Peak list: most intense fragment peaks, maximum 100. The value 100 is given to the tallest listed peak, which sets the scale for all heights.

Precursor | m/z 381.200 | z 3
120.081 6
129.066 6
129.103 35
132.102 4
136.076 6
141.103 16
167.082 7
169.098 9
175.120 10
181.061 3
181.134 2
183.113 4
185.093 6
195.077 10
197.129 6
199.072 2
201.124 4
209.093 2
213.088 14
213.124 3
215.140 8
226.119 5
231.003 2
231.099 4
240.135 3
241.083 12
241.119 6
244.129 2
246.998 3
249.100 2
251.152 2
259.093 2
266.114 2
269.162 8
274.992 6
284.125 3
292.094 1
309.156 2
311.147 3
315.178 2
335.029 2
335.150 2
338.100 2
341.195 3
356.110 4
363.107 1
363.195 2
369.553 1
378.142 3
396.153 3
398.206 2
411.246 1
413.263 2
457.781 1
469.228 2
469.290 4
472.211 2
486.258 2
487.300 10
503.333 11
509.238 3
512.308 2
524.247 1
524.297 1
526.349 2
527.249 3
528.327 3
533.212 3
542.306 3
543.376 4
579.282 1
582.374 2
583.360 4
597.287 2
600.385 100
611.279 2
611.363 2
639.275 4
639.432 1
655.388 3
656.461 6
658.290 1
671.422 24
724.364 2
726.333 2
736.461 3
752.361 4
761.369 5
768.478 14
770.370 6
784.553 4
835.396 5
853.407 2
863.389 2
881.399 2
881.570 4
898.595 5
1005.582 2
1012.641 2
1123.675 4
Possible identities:
1. EEDPAPSRKI (prob. 99%)
Mods: none | Molecular formula: C48H80N14O18 | Calculated monoisotopic mass: 1140.5775 Da | Explained intensity: 35% | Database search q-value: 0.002 | Organism: Homo sapiens | Precursor neutral mass: 1140.578 Da | Residues whose order the peaks leave open: S7-K9
Fragment matches:
* 132.102 = y1
* 503.333 = y4
* 600.385 = y5
* 671.422 = y6
* 768.478 = y7
* 259.093 = b2
* 582.374 = y5-H2O
* 583.360 = y5-NH3
* 241.083 = b2-H2O
* 356.110 = b3-H2O
* 231.099 = a2
* 284.125 = internal DPA
* 341.195 = internal PSR
* 469.290 = internal PSRK

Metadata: The sample was taken from Homo sapiens. Experimental condition: material: lung tumor tissue; clinical group: non-small cell lung carcinoma; extract: MHC class I immunoprecipitation (W6/32), eluted peptides. Keep in mind that nobody digested this sample with a protease before measuring it. Instrument of acquisition: orbitrap.